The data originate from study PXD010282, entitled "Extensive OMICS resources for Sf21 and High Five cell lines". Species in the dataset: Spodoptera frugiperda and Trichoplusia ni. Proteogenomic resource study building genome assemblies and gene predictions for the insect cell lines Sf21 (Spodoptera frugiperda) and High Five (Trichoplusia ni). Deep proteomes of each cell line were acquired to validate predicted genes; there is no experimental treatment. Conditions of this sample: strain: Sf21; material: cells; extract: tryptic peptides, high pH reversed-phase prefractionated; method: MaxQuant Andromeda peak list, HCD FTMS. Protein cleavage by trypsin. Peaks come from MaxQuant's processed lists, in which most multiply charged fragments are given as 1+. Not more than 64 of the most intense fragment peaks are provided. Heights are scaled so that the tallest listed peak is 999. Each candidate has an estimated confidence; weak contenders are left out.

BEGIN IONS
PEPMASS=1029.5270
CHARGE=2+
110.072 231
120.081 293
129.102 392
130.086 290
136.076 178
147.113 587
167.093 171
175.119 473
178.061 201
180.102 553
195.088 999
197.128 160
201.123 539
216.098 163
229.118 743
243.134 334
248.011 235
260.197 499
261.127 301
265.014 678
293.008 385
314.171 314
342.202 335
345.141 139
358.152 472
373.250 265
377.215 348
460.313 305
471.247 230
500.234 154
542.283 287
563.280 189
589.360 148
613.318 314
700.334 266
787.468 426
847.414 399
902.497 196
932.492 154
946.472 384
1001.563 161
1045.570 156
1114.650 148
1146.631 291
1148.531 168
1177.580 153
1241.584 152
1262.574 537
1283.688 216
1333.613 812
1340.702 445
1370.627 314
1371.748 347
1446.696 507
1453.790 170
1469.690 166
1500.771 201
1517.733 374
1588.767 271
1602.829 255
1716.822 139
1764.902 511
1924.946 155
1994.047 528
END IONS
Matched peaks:
m/z 147.11: y1 +K
m/z 260.20: y2 +I
m/z 460.31: y4 +SL
m/z 589.36: y5 +E
m/z 932.49: y8 +DEV
m/z 1045.57: y9 +I
m/z 1146.63: y10 +T
m/z 1283.69: y11 +H
m/z 1340.70: y12 +G
m/z 1453.79: y13 +L
m/z 261.13: b2 +LM(+15.99)
m/z 1241.58: b11
m/z 1370.63: b12 +E
m/z 1469.69: b13 +V
m/z 129.10: y1-H2O
m/z 130.09: y1-NH3
m/z 197.13: b2-CH4SO
m/z 700.33: b6-H2O
m/z 1177.58: b11-CH4SO
m/z 345.14: internal SQE
m/z 110.07: imm H
Top candidate: LM(+15.99)SQELGHTIDEVESLIK
Est. probability: 0.99
Alternatives: none close
Mods: oxidation on M2; Chemical formula: C88H148N22O32S; Monoisotopic mass: 2057.0351 Da; Intensity explained: 26%; Bond coverage: 13 of 17; Cleavage: one end was not made by the enzyme; Residues the ladder does not order: L1-M2, S3-E5, S15-L16